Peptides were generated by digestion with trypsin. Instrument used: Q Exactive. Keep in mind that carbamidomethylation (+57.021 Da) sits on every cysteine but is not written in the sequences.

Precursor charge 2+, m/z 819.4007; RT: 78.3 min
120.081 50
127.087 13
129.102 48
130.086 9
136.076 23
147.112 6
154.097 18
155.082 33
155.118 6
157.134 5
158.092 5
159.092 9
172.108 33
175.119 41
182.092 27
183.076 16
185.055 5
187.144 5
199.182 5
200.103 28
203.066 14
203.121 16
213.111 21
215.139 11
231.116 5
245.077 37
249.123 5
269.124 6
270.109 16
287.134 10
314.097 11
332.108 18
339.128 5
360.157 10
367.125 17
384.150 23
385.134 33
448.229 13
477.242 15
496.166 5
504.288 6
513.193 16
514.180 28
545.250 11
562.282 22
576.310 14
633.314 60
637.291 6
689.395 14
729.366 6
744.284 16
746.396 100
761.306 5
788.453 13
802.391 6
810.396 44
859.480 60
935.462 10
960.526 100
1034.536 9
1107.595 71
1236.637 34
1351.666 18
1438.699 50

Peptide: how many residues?
The peptide has 14 residues.

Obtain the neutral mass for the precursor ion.
1636.787 Da, where the mass equals 2 times (m/z − 1.00728).

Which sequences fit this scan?
QASDEFTILANSWR (confidence 99%)

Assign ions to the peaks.
120.081 is immonium F; 158.092 is y1-NH3; 159.092 is immonium W; 172.108 is a2; 175.119 is y1; 182.092 is b2-H2O; 183.076 is b2-NH3; 185.055 is int(SD-H2O); 187.144 is int(TI-CO); 200.103 is b2; 203.066 is int(SD); 215.139 is int(TI); 245.077 is int(DE); 249.123 is int(FT); 269.124 is b3-H2O; 270.109 is b3-NH3; 287.134 is b3; 314.097 is int(SDE-H2O); 332.108 is int(SDE); 384.150 is b4-H2O; 385.134 is b4-NH3; 448.229 is y3; 513.193 is b5-H2O; 514.180 is b5-NH3; 545.250 is y4-NH3; 633.314 is y5; 729.366 is y6-NH3; 746.396 is y6; 761.306 is b7-H2O; 810.396 is p-H2O^2; 859.480 is y7; 960.526 is y8; 1107.595 is y9; 1236.637 is y10; 1351.666 is y11; 1438.699 is y12
Likely also present: VMEDGDLKIGEIQEIVLVGGSTR (3+), giving 231.116 is b2; 360.157 is b3; 477.242 is y5; 576.310 is y6; 689.395 is y7